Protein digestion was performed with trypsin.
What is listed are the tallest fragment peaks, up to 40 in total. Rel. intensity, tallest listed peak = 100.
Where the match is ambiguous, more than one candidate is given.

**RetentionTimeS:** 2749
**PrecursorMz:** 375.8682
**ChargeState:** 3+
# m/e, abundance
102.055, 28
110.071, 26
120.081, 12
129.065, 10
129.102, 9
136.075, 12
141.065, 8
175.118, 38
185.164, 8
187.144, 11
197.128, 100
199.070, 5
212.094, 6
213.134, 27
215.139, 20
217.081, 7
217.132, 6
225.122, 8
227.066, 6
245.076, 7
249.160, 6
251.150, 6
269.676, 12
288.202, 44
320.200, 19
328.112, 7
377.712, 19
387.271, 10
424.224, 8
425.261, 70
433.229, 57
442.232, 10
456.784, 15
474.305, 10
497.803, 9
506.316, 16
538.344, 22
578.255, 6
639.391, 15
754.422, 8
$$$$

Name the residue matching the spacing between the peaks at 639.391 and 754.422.
Measured gap 115.031 versus residue mass 115.027: a match to aspartate (D).

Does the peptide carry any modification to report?
Negative.

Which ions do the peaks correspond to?
102.06 [a1+] | 110.07 [imm(H)] | 175.12 [y1+] | 199.07 [internal DT-H2O] | 213.13 [y3++] | 215.14 [a2+] | 217.08 [internal DT] | 225.12 [b2-H2O+] | 227.07 [internal ED-H2O] | 245.08 [internal ED] | 251.15 [internal LH] | 269.68 [y4++] | 288.20 [y2+] | 320.20 [y5++] | 377.71 [y6++] | 425.26 [y3+] | 433.23 [y7-H2O++] | 442.23 [y7++] | 538.34 [y4+] | 639.39 [y5+] | 754.42 [y6+]

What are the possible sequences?
ELEDTLHIR
How sure: confident
Could also be: none in contention

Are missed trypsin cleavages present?
There are none.

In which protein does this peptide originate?
RB1-inducible coiled-coil protein 1 (Rb1cc1, Q9ESK9, Mus musculus), residues 986 to 994 (other genes whose proteins hold it: 1).

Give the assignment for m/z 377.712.
Assignment for m/z 377.712: y6++, i.e. the last 6 residues (DTLHIR), charge 2+.

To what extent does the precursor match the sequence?
With a calculated m/z of 375.8681, the error comes to +0.2 ppm.